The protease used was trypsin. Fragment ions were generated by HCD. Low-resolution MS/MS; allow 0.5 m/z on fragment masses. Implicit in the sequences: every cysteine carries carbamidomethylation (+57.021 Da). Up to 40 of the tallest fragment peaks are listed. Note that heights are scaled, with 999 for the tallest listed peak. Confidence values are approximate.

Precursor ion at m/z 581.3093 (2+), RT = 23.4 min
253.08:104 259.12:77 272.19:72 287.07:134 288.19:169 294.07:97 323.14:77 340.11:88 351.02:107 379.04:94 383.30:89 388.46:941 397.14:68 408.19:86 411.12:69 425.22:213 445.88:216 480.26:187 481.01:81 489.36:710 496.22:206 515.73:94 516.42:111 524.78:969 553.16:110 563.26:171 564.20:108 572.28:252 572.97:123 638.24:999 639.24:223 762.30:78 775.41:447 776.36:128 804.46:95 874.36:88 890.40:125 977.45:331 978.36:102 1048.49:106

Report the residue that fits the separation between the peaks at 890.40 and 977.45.
The difference is 87.05, which corresponds to serine (S), residue mass 87.03.

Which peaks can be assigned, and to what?
638.24 is y6 or b7; 524.78 is y10^2; 388.46 is y7^2; 489.36 is y9^2; 775.41 is y7; 977.45 is y9; 572.28 is precursor-H2O^2; 445.88 is y8^2; 425.22 is y3; 496.22 is a5; 563.26 is b6-H2O; 288.19 is y2; 776.36 is y7+i; 890.40 is y8; 1048.49 is y10; 978.36 is y9+i; 515.73 is y10-H2O^2; 874.36 is b9; 408.19 is y3-NH3; 272.19 is b3

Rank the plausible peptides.
IASDHGGVHIR
Est. probability: 0.99
Lower-ranked matches: -